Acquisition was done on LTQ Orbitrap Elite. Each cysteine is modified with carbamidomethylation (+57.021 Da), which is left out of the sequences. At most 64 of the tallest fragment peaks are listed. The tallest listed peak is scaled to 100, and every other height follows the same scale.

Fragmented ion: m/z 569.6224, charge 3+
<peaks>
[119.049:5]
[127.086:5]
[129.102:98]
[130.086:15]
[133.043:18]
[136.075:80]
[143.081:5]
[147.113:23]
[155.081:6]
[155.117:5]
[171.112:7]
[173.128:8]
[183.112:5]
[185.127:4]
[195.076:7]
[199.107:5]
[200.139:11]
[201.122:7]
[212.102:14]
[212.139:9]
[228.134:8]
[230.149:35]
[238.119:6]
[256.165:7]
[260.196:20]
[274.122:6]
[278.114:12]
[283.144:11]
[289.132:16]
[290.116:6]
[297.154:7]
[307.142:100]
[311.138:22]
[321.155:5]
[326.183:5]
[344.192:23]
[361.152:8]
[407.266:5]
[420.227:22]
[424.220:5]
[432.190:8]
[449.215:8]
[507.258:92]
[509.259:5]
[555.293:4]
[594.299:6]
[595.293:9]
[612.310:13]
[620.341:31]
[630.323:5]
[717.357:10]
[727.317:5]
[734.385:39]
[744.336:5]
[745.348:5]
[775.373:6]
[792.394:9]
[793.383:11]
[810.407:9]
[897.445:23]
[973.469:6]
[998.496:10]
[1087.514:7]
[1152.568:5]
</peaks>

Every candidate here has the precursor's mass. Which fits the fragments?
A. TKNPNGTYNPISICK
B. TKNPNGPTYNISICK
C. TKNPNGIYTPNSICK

Choose B, TKNPNGPTYNISICK.

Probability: 99%
Fragment assignments:
- 147.113: y1
- 307.142: y2
- 420.227: y3
- 507.258: y4
- 620.341: y5
- 734.385: y6
- 897.445: y7
- 998.496: y8
- 1152.568: y10
- 230.149: b2
- 344.192: b3
- 555.293: b5
- 612.310: b6
- 810.407: b8
- 973.469: b9
- 1087.514: b10
- 129.102: y1-H2O
- 130.086: y1-NH3
- 289.132: y2-H2O
- 290.116: y2-NH3
- 717.357: y6-NH3
- 212.139: b2-H2O
- 326.183: b3-H2O
- 424.220: b4-NH3
- 594.299: b6-H2O
- 792.394: b8-H2O
- 793.383: b8-NH3
- 127.086: internal GP-CO
- 155.081: internal GP
- 171.112: internal PT-CO
- 173.128: internal IS-CO
- 183.112: internal IS-H2O
- 199.107: internal PT
- 200.139: internal NI-CO
- 201.122: internal IS
- 212.102: internal NP
- 228.134: internal NI
- 274.122: internal IC
- 278.114: internal YN
- 361.152: internal SIC
- 133.043: Imm-C(cam)
- 136.075: Imm-Y